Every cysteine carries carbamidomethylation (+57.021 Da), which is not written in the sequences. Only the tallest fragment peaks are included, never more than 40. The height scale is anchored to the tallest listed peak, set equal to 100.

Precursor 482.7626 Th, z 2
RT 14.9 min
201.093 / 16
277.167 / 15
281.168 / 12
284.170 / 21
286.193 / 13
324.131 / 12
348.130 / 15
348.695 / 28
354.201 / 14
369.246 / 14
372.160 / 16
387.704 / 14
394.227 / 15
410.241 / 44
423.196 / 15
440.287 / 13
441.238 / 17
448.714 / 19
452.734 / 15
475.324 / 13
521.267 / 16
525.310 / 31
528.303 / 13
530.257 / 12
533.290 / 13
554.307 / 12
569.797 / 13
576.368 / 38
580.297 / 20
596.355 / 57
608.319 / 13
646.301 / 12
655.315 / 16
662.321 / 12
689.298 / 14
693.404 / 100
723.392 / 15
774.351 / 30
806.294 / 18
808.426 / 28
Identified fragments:
284.170: y2
525.310: y4
596.355: y5
693.404: y6
808.426: y7
410.241: internal PALQ
Peptide candidates:
1. GVDPALQHK (prob. 0.99)
PTMs: none
Elemental formula: C42H69N13O13
Calculated monoisotopic mass: 963.5138 Da
Mass error: -3.2 ppm
Matched intensity: 34%
Backbone bonds with an ion: 5 of 8
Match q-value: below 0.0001
Taxon: Escherichia coli

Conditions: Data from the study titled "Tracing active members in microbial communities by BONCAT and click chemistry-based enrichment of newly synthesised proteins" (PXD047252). Species listed for the study: Saccharomyces cerevisiae and Escherichia coli str. K-12 substr. W3110. Ball-mill lysis, acetone or methanol/chloroform protein extraction, click-chemistry biotin tagging, enrichment on amino acid-blocked streptavidin beads with DTT elution, FASP tryptic digestion; nanoLC timsTOF Pro in PASEF mode. Conditions of this sample: extract: newly synthesised protein eluate (amino acid-blocked streptavidin beads). The enzyme used for digestion was trypsin. MS instrument: Bruker Daltonics timsTOF series.